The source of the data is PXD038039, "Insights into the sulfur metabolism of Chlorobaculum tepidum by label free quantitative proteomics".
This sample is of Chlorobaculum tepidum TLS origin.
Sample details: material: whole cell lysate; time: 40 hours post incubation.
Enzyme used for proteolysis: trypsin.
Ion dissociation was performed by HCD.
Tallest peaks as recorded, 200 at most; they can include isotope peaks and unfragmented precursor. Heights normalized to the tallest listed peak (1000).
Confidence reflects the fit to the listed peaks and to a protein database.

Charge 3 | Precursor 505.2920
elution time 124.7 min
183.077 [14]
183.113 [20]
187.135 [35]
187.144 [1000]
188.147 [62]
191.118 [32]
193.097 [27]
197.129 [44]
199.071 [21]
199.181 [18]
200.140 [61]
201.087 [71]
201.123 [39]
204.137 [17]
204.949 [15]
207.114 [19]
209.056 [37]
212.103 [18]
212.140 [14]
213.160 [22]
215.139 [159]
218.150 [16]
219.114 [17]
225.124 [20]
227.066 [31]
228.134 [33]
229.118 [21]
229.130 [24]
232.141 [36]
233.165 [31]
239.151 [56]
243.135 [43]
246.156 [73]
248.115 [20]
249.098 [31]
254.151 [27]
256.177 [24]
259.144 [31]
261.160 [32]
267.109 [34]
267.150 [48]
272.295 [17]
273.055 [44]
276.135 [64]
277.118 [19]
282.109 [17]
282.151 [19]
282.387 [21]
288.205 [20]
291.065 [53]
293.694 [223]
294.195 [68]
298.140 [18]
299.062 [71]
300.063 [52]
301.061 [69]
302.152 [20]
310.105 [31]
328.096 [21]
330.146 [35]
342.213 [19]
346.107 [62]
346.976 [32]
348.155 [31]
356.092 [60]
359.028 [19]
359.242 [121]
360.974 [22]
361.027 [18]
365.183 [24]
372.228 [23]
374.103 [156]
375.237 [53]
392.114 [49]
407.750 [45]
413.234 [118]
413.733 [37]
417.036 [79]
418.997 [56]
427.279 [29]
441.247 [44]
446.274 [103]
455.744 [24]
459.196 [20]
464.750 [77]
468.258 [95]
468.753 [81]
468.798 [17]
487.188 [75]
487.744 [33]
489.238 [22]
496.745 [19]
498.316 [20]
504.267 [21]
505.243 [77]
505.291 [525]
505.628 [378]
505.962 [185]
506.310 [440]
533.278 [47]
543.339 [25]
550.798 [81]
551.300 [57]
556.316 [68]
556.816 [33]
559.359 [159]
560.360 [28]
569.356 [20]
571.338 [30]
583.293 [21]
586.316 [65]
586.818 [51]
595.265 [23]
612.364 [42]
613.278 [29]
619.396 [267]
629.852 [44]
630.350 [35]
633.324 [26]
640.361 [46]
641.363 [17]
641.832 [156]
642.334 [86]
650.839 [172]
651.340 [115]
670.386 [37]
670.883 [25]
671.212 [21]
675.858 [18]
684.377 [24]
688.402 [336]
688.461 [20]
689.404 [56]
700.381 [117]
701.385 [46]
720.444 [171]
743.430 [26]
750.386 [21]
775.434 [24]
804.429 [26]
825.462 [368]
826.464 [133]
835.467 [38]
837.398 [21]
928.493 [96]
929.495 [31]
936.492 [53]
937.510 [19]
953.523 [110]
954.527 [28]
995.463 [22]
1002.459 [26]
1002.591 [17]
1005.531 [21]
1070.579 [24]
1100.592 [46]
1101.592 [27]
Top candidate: VRFPAELDAAIRR 90%
Modifications: none
Chemical formula: C67H112N22O18
Theoretical neutral mass: 1512.8525 Da
Explained intensity: 22%
Cleavages seen: 6 of 12
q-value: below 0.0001
Observed mass: 1512.854 Da
Ions assigned:
293.694,y5++
407.750,y7++
556.316,y10++
629.852,y11++
256.177,b2+
571.338,b5+
700.381,b6+
928.493,b8+
464.750,b8++
670.386,b12++
427.279,y3-NH3+
498.316,y4-NH3+
569.356,y5-NH3+
684.377,y6-NH3+
239.151,b2-NH3+
455.744,b8-H2O++
543.339,a5+
505.291,precursor+++
294.195,y5++ isotope
505.628,precursor+++ isotope
505.962,precursor+++ 2nd isotope
556.816,y10++ isotope
630.350,y11++ isotope
670.883,b12++ isotope
701.385,b6+ isotope
929.495,b8+ isotope
Further peaks fit a co-eluting peptide: TIEAFQHELASIR [z=3] - b2+ 215.139, y2+ 288.205, y3+ 375.237, y4+ 446.274, y5+ 559.359, y6+ 688.402, y7+ 825.462, y8+ 953.523, y9+ 1100.592